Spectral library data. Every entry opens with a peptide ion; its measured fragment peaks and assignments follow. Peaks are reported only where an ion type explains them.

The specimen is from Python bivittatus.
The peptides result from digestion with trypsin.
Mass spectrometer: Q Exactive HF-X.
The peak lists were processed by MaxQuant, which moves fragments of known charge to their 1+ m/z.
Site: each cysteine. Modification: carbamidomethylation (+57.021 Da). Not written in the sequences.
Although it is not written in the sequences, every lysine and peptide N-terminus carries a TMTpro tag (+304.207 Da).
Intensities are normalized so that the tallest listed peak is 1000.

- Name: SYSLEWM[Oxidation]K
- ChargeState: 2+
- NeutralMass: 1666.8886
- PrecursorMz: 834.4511
# m/z,Intensity,label
136.076,48,immonium Y
159.091,53,immonium W
305.214,446,cleaved tag
364.252,86,a(1)
392.247,436,b(1)
451.320,827,y(1)
527.315,135,a(2)
534.357,501,y(2)-CH4SO
537.300,49,b(2)-H2O
555.310,232,b(2)
598.355,161,y(2)
614.348,60,a(3)
624.332,51,b(3)-H2O
642.342,401,b(3)
720.437,496,y(3)-CH4SO
727.431,151,a(4)
737.415,94,b(4)-H2O
755.426,351,b(4)
784.435,191,y(3)
849.479,230,y(4)-CH4SO
856.474,117,a(5)
884.469,1000,b(5)
913.478,72,y(4)
962.563,115,y(5)-CH4SO
1026.560,78,y(5)
1042.553,304,a(6)
1049.596,139,y(6)-CH4SO
1070.548,384,b(6)
1113.596,54,y(6)
1153.585,205,b(7)-CH4SO
1212.663,115,y(7)-CH4SO
1217.587,65,b(7)
1667.892,717,p
Posterior probability: 99%